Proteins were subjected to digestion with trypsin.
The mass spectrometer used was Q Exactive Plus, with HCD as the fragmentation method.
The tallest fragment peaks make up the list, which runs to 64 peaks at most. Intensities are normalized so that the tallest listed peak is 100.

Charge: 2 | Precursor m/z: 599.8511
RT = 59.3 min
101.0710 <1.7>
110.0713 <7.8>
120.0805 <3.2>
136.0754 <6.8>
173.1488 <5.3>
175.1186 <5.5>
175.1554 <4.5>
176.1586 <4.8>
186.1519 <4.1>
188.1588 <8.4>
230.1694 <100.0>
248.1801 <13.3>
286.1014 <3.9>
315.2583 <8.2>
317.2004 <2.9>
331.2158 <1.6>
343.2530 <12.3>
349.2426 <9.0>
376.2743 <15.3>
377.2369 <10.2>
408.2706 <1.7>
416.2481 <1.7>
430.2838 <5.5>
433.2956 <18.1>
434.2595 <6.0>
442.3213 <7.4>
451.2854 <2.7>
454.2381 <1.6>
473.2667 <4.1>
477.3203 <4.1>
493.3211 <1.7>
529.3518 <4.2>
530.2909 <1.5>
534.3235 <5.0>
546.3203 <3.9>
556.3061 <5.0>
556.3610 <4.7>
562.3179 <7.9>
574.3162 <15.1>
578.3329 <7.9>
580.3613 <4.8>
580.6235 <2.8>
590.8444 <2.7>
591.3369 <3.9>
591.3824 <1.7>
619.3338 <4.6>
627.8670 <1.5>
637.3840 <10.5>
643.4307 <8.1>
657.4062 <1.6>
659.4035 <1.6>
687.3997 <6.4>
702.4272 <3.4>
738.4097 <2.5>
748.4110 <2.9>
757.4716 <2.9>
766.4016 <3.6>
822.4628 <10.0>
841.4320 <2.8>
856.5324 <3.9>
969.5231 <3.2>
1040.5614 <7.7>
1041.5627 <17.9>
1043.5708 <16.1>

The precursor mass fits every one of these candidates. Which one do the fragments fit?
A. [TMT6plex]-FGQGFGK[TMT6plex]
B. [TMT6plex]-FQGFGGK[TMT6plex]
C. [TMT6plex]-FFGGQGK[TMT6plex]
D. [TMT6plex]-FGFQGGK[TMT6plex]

A - [TMT6plex]-FGQGFGK[TMT6plex].

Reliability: 99%
What each peak is:
- 230.1694: cleaved tag
- 433.2956: y_2
- 376.2743: y_1
- 637.3840: y_4
- 377.2369: b_1
- 822.4628: y_6
- 349.2426: a_1
- 562.3179: b_3
- 434.2595: b_2
- 534.3235: a_3
- 580.3613: y_3
- 619.3338: b_4
- 591.3369: precursor-NH3++
- 766.4016: b_5
- 120.0805: F immonium
- 590.8444: precursor-H2O++
- 738.4097: a_5
- 101.0710: Q immonium
- 416.2481: b_2-H2O